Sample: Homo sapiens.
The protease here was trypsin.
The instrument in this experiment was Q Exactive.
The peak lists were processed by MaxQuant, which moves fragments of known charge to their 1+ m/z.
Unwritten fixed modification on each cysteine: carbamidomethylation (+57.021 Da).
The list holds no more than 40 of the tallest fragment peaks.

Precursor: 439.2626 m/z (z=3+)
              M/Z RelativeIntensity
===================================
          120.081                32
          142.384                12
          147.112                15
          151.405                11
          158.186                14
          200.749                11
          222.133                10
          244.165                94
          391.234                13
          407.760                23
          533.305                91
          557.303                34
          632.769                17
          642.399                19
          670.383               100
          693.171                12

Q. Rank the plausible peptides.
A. TRIEGLLAAFPK - 0.99

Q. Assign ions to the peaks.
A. 120.081 imm(F), 147.112 y1, 244.165 y2, 391.234 y3, 533.305 y5, 557.303 b5, 670.383 b6

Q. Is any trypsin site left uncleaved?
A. Yes, 1: after R2.